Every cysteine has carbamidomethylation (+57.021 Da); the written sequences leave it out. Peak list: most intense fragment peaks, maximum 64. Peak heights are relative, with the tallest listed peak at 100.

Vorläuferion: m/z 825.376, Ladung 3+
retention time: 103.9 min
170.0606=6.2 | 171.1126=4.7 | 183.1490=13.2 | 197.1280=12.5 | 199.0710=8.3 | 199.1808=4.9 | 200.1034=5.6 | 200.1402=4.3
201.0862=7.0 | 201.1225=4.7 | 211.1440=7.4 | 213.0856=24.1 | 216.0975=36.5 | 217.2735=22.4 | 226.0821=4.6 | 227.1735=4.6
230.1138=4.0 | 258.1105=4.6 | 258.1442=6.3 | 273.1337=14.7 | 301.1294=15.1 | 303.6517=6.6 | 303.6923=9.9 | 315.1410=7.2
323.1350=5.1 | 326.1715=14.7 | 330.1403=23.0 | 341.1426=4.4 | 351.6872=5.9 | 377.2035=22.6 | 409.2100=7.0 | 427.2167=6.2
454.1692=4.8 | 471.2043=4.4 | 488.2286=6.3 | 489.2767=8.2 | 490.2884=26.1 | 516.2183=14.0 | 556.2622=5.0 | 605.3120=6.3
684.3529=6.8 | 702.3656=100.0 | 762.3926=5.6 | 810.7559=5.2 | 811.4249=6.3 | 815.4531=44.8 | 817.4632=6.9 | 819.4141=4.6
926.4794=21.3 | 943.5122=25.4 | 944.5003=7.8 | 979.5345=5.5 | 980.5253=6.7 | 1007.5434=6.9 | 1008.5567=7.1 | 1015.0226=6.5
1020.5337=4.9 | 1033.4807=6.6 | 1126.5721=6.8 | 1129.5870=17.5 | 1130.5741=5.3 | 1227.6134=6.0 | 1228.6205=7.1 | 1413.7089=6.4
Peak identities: 377.2035 y3, 490.2884 y4, 605.3120 y5, 702.3656 y6, 351.6872 y6 2+, 815.4531 y7, 943.5122 y8, 1129.5870 y9, 216.0975 b2, 330.1403 b3, 516.2183 b4, 258.1442 y2-H2O, 684.3529 y6-H2O, 926.4794 y8-NH3, 199.0710 b2-NH3, 183.1490 internal LP-CO, 201.0862 internal EA, 211.1440 internal LP, 213.0856 internal PD, 258.1105 internal GEA, 273.1337 internal NW-CO, 301.1294 internal NW, 326.1715 internal LPD, 427.2167 internal PDLT, 556.2622 internal PDLTE
Rank 1: TNNWVDDGEAENWQLPDLTEK (99%)
Modifications: none | Formula: C107H156N28O40 | Monoisotopic mass: 2473.1034 Da | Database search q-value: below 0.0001 | Source protein: Endolytic murein transglycosylase (mltG, A0AAX1K374) | Taxon: Streptococcus mutans | Neutral mass: 2473.106 Da | Stretches of unproven order: T1-N2, V5-N12, T19-K21

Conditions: Sample source (organism): Streptococcus mutans serotype C. The digesting enzyme was trypsin. Instrument = Q Exactive HF.